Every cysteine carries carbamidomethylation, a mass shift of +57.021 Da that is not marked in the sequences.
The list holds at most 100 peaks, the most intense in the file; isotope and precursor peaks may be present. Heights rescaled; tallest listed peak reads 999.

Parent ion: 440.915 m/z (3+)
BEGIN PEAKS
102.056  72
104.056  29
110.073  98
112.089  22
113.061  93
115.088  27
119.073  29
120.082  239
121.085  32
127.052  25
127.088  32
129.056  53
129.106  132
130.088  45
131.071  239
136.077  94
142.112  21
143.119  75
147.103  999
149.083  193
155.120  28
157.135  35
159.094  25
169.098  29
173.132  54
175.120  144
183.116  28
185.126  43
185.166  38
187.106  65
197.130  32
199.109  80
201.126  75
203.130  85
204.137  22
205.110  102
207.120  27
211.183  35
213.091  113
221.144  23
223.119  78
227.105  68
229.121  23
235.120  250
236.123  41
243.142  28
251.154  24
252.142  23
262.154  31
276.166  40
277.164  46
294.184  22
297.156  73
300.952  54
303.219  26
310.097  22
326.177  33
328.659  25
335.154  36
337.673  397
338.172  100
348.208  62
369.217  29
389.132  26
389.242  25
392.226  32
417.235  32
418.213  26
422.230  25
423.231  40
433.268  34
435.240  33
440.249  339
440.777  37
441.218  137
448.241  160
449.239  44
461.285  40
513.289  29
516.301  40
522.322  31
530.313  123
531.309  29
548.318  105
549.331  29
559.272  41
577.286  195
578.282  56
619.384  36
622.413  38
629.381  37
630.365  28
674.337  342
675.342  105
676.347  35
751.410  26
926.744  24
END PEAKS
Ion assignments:
- 102.056: immonium E
- 110.073: immonium H
- 112.089: immonium R-NH3
- 175.120: y1
- 207.120: a2
- 235.120: b2
- 236.123: b2 iso1
- 326.177: VPE internal
- 328.659: y5-H2O++
- 335.154: y2
- 337.673: y5++
- 338.172: y5++ iso1
- 348.208: b3
- 435.240: prec-NH3+++
- 448.241: y3
- 461.285: b4
- 530.313: b5-H2O
- 548.318: b5
- 559.272: y4-H2O
- 577.286: y4
- 629.381: b6-H2O
- 674.337: y5
- 675.342: y5 iso1
- 676.347: y5 iso2
Shortlist: {"PHLLSVPELCR": 0.99}
PTMs: only the fixed ones; Chemical formula: C58H97N17O16S; Monoisotopic mass: 1319.7020 Da; Bonds covered: 9 of 10; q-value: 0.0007; Source protein: Reticulophagy regulator 2 (RETREG2, Q8NC44); Protein positions: 149-159; Protein's organism: Homo sapiens; Order not shown by the fragments: P1-H2

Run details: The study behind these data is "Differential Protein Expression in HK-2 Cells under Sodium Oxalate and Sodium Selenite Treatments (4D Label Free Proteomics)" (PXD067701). Sample: Homo sapiens. The sample: strain: HK-2; material: cells. Proteins were digested with trypsin. Setup: Q Exactive, HCD.